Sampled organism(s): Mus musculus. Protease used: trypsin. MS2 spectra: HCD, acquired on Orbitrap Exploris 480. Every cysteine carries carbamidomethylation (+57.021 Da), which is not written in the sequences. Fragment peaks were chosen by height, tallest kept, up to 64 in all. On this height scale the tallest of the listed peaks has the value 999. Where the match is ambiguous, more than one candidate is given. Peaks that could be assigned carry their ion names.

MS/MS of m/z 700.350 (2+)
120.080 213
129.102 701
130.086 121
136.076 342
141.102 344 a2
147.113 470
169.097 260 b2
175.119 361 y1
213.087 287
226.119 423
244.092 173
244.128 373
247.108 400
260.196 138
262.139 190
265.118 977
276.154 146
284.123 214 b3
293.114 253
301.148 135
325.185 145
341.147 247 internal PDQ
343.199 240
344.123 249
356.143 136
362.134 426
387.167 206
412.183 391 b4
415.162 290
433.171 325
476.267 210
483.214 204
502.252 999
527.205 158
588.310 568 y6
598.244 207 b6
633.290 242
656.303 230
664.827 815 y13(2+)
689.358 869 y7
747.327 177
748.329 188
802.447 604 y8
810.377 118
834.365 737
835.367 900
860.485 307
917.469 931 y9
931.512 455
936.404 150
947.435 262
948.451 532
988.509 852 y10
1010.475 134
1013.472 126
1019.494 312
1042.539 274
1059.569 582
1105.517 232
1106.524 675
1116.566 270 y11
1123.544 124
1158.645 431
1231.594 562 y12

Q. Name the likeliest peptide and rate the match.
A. APDQADLTGGALDR (90%)
Probably co-isolated: EYSALSNMPEEK (2+), giving y1 (147.11); y2 (276.15); b2 (293.11); y4 (502.25); y5 (633.29); y7 (834.37); y10 (1105.52)